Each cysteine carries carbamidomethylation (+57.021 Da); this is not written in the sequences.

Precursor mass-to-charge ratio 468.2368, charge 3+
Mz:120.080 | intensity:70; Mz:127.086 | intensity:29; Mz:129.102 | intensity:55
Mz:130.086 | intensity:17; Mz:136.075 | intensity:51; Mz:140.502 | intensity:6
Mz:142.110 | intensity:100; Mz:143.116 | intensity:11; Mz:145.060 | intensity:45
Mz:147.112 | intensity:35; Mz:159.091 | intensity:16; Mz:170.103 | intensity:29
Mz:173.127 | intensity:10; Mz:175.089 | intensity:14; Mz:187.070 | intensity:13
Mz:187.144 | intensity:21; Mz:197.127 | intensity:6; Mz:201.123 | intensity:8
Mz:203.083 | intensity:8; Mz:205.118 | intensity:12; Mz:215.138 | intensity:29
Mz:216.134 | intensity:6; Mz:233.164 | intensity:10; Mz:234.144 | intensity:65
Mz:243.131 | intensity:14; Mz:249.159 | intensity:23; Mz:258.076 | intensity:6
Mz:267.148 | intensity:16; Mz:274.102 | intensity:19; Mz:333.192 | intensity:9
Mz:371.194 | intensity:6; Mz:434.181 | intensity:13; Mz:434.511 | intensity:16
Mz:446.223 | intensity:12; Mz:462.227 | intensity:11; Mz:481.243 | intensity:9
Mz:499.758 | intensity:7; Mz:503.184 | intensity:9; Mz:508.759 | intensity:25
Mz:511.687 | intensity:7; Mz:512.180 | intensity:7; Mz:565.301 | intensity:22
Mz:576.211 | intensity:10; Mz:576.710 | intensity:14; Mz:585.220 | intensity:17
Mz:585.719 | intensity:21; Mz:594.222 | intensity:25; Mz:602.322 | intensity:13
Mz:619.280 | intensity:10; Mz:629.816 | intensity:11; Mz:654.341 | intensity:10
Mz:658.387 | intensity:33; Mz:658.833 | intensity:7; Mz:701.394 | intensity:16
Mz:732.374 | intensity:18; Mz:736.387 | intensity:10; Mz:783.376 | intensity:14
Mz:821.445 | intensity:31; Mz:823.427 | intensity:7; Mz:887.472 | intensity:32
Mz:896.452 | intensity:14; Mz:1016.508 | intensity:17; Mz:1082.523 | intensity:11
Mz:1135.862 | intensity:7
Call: SGELEWVRPDSK
Assignment confidence: 99%
Elemental formula: C61H95N17O21 | Calculated monoisotopic mass: 1401.6888 Da | Precursor error: -0.2 ppm | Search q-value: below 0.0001 | Observed mass: 1401.689 Da | Stretches of unproven order: S1-G2
Assigned peaks: 147.112 -> y1 +K | 234.144 -> y2 +S | 175.089 -> y3++ +D | 446.223 -> y4 +P | 602.322 -> y5 +R | 701.394 -> y6 +V | 887.472 -> y7 +W | 1016.508 -> y8 +E | 508.759 -> y8++ | 565.301 -> y9++ +L | 629.816 -> y10++ +E | 145.060 -> b2 +SG | 274.102 -> b3 +E | 129.102 -> y1-H2O | 130.086 -> y1-NH3 | 216.134 -> y2-H2O | 499.758 -> y8-H2O++ | 462.227 -> p-H2O+++ | 159.091 -> immonium W

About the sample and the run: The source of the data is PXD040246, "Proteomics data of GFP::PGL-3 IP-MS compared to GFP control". Sample from Caenorhabditis elegans. Experimental condition: material: embryos; treatment: heat stress (26 °C); extract: GFP-Trap immunoprecipitation. Protease for the digest: trypsin. Setup: Orbitrap Exploris 480, HCD.